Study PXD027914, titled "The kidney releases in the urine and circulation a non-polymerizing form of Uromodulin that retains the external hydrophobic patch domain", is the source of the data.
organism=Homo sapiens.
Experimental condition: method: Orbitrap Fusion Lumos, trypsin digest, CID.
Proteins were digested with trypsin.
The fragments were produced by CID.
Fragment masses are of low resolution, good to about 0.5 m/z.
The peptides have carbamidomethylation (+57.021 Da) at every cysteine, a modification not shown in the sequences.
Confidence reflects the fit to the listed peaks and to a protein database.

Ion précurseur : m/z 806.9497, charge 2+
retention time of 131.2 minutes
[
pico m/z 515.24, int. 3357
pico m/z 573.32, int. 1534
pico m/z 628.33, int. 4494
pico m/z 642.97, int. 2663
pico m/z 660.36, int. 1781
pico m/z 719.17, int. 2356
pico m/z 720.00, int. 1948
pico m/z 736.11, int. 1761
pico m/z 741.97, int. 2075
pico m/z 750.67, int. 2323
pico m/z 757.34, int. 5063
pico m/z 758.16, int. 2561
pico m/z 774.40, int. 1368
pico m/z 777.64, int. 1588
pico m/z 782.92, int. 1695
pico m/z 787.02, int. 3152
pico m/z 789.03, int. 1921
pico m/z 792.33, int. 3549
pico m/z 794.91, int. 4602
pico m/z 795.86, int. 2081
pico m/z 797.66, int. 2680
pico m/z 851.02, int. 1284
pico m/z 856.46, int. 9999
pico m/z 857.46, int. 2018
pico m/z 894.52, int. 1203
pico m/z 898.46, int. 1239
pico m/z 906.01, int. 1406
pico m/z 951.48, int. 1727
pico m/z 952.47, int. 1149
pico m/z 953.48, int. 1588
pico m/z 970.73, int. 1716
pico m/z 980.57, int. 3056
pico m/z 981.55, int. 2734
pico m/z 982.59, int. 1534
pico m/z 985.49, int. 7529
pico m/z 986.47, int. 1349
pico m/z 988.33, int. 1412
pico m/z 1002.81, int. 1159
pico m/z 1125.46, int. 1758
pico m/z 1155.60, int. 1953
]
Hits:
1. (carb)-SLTLGIEPVSPTSLR, probable
Theoretical neutral mass: 1611.8832 Da; Error: +1.0 ppm; Backbone bonds with an ion: 7 of 14; Protein match: Vasorin (VASN, Q6EMK4); Residues: 463-477; Protein's organism: Homo sapiens; Order not shown by the fragments: L2-L4, P8-V9, P11-R15
What each peak is:
mz,ion
573.32,y5
660.36,y6
856.46,y8
985.49,y9
1155.60,y11
741.97,y14++
515.24,b5
628.33,b6
757.34,b7
953.48,b9
758.16,b7 13C
857.46,y8 13C
986.47,y9 13C